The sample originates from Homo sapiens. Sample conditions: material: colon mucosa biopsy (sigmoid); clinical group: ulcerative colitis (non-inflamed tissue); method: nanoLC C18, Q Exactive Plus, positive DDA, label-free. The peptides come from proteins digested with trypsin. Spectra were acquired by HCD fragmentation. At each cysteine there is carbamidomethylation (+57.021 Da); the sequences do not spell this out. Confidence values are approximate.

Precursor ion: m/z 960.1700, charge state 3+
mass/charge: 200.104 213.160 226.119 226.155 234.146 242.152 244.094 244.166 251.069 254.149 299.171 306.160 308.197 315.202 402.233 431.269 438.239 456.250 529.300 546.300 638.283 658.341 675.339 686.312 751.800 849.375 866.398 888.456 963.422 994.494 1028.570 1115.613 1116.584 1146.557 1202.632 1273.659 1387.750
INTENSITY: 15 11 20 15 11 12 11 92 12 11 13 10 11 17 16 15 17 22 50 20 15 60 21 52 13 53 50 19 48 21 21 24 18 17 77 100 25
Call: KNHEEEVKGLQAQIASSGLTVEVDAPK selected as M+1 [leaning, 75%]; else KNHEEEVKGLQ[Deamidated]AQIASSGLTVEVDAPK [doubtful, 5%]; else KNHEEEVKGLQAQ[Deamidated]IASSGLTVEVDAPK [doubtful, 5%]
Source protein: Keratin, type I cytoskeletal 18 (KRT18, P05783)
Position in protein: 215-241
Matched peaks (first sequence): 244.17 -> y2, 315.20 -> y3, 529.30 -> y5, 658.34 -> y6, 1028.57 -> y10, 1115.61 -> y11, 1202.63 -> y12, 1273.66 -> y13, 638.28 -> b5, 866.40 -> b7, 994.49 -> b8, 226.16 -> y2-H2O, 226.12 -> b2-NH3, 849.38 -> b7-NH3, 200.10 -> int. QA, 242.15 -> int. LQ, 299.17 -> int. GLQ